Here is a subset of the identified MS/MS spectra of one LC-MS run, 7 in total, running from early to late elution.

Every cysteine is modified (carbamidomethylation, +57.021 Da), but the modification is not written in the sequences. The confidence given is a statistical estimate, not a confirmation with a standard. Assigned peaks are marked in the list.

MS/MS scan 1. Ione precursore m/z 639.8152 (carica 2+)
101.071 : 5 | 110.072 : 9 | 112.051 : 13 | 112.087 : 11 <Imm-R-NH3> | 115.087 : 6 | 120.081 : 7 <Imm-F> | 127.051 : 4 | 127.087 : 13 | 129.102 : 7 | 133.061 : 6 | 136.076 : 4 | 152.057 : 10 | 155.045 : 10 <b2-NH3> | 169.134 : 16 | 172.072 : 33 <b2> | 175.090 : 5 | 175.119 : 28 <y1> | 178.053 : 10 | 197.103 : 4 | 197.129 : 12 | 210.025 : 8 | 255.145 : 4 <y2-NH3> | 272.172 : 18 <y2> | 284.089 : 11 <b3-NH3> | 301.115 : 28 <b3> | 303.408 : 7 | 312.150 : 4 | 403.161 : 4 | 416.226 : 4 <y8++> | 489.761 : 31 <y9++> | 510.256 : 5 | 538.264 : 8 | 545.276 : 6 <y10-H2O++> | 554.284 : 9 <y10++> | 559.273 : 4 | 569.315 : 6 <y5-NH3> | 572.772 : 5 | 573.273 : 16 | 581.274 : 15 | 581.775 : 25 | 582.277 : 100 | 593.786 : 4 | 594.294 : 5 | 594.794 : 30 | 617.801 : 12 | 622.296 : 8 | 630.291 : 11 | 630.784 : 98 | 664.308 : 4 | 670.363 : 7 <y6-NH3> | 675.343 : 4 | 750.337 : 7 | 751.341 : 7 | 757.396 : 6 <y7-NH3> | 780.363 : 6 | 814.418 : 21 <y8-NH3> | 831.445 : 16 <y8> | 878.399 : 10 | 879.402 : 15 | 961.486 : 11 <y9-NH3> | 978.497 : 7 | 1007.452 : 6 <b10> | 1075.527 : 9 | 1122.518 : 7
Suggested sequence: GNEFGSTTGRPR 90%
Modifications: none | Theoretical neutral mass: 1277.6113 Da | Matched intensity: 32% | Cleavages seen: 5 of 11

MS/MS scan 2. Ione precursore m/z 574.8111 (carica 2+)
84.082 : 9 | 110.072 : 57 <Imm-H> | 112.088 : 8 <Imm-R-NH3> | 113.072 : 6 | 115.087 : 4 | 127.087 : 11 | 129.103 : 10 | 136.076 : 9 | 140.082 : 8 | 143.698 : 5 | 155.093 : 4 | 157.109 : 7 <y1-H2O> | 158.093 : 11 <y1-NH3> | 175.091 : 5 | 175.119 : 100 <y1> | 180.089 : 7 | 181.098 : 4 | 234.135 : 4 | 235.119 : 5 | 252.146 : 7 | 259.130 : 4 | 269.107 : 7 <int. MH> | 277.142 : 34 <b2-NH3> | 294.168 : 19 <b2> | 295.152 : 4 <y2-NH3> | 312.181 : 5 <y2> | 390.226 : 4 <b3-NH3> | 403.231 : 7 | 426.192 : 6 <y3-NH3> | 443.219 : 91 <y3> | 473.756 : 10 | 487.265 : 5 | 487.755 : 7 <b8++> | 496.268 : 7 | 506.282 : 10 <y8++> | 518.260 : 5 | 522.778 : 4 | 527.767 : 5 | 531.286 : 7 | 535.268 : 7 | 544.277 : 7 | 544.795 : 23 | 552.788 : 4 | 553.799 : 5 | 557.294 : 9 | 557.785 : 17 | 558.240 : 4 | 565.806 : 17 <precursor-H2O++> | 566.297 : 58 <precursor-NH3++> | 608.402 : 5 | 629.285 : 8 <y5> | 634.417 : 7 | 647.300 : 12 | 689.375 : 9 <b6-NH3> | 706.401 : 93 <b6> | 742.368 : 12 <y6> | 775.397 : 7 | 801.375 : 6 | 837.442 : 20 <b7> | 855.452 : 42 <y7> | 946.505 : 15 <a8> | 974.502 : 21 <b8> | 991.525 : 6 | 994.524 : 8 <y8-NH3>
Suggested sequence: HRLLADMHR 99%
Modifications: none | Theoretical neutral mass: 1147.6033 Da | Matched intensity: 71% | Cleavages seen: 7 of 8

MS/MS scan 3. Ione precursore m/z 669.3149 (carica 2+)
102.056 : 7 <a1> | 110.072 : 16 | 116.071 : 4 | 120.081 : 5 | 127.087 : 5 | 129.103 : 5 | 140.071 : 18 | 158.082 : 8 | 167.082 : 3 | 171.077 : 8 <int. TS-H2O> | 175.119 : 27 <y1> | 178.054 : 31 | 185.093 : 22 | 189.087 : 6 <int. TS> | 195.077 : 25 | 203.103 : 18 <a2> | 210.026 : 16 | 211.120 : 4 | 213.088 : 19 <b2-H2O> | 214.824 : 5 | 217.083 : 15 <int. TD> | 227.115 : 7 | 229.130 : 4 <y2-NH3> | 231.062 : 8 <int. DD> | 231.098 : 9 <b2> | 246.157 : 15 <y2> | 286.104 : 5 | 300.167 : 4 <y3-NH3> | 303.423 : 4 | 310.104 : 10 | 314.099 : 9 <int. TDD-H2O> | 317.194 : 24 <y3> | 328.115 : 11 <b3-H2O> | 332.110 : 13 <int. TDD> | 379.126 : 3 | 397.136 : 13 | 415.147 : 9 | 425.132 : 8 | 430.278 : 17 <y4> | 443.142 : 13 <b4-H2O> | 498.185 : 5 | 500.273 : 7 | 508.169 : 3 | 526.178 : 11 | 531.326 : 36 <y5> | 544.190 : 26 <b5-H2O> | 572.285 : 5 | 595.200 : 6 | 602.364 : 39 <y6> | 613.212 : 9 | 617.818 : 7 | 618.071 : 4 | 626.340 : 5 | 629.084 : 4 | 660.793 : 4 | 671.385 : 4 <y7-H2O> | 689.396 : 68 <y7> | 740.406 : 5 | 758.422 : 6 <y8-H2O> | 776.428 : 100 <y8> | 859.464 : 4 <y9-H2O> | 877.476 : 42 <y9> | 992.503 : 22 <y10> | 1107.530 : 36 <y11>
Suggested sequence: ETDDTSSATLAAR 99%
Modifications: none | Theoretical neutral mass: 1336.6107 Da | Matched intensity: 67% | Cleavages seen: 11 of 12

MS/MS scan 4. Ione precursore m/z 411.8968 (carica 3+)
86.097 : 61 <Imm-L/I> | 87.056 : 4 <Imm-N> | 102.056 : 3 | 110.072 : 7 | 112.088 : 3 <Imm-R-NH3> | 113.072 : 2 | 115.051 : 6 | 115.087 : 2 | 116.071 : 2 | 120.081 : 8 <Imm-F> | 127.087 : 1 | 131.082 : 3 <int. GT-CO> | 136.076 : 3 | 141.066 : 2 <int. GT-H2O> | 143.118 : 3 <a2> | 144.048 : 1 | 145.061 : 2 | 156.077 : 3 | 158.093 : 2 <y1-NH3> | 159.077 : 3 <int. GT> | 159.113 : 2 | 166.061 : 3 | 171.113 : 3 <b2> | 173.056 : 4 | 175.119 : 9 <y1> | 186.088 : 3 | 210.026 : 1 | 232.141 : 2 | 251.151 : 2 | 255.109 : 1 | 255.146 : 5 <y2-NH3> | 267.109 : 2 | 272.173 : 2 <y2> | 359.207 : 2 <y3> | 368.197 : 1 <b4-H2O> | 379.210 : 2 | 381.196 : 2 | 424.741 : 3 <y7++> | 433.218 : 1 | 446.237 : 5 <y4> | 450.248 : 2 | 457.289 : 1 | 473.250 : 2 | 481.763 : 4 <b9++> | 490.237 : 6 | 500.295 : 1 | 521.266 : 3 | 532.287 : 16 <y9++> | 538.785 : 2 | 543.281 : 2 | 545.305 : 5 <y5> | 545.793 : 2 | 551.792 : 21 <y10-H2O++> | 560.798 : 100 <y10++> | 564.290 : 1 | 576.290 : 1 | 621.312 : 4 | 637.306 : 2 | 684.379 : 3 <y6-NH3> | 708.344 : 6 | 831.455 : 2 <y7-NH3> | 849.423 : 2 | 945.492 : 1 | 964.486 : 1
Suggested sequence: IGTNFRVSSPR 99%
Modifications: none | Theoretical neutral mass: 1232.6626 Da | Matched intensity: 73% | Cleavages seen: 8 of 10

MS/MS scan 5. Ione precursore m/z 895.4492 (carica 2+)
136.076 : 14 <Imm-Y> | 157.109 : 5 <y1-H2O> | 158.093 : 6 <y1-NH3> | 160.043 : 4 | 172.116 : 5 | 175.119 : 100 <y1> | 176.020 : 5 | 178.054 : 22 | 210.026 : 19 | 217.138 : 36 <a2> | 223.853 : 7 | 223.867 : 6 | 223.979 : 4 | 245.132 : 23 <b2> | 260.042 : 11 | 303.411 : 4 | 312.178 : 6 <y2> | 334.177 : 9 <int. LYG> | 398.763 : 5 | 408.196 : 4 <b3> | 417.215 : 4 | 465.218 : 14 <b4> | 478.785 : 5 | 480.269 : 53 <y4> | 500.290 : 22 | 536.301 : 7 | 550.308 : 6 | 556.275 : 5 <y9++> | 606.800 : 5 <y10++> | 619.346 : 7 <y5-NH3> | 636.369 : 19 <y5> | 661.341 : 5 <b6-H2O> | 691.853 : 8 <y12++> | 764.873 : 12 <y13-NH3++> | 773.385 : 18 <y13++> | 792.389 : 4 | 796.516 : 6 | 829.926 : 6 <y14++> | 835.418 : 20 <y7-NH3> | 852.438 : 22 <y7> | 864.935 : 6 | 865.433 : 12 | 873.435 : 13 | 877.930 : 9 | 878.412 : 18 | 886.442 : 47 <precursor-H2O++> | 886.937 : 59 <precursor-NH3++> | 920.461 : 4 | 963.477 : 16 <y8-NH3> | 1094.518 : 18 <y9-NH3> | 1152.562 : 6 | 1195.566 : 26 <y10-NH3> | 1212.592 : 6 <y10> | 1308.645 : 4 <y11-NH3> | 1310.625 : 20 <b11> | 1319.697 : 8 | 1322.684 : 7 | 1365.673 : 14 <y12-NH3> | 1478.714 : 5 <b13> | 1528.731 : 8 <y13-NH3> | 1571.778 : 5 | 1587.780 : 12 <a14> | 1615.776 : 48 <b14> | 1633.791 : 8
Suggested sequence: MLYGLTMQSERPAHR 99%
Modifications: none | Theoretical neutral mass: 1788.8763 Da | Matched intensity: 74% | Cleavages seen: 11 of 14

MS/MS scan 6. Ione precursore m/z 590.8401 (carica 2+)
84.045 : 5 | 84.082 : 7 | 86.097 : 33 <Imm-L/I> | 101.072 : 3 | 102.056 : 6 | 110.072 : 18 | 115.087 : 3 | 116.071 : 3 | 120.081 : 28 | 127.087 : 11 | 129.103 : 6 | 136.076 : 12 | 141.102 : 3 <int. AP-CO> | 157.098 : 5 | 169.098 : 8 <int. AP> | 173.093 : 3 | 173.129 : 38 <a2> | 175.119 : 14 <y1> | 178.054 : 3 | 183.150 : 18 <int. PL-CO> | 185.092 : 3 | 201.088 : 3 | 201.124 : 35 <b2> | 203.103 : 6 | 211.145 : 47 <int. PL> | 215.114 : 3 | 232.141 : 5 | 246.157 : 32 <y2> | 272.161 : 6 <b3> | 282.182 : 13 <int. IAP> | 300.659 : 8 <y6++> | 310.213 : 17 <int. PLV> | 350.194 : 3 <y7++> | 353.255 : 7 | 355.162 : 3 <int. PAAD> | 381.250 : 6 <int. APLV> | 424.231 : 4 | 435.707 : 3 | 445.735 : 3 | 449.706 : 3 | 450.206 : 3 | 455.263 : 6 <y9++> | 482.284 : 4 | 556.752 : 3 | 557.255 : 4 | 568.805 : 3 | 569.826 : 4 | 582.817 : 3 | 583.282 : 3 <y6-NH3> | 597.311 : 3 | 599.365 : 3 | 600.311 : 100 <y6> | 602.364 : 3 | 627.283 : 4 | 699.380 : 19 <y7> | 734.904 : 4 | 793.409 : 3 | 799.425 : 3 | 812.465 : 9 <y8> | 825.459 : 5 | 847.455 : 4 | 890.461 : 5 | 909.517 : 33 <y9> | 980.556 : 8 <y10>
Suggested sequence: SIAPLVPAADAR 99%
Modifications: none | Theoretical neutral mass: 1179.6612 Da | Matched intensity: 68% | Cleavages seen: 7 of 11

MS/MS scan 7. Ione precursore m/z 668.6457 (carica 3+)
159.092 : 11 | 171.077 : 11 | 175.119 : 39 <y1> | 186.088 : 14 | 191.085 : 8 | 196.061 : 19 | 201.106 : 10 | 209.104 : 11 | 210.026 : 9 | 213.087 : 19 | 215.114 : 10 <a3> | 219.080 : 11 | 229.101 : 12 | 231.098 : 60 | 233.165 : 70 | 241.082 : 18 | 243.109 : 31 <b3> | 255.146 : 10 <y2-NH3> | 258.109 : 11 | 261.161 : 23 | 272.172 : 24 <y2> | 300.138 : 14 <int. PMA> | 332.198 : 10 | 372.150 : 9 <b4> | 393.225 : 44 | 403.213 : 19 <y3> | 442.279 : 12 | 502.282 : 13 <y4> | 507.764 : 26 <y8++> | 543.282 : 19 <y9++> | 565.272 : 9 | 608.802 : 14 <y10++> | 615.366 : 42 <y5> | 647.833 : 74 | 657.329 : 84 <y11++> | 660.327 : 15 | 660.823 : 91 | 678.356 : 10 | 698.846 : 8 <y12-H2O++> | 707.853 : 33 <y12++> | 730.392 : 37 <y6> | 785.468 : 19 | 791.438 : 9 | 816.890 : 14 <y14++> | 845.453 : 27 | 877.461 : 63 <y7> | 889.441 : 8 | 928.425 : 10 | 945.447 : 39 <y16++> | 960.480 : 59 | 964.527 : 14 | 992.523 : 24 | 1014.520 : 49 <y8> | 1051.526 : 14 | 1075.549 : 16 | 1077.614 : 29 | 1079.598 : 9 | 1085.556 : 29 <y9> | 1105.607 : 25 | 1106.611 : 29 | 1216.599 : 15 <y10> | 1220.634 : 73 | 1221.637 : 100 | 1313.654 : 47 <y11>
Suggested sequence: GGQESMTPMAHFDLVMPR 99%
Modifications: none | Theoretical neutral mass: 2002.9063 Da | Matched intensity: 40% | Cleavages seen: 15 of 17

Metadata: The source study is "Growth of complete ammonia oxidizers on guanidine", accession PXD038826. The sample was prepared from Candidatus Nitrospira inopinata. The proteins were cleaved with trypsin. MS instrument: Q Exactive HF | fragmentation: HCD.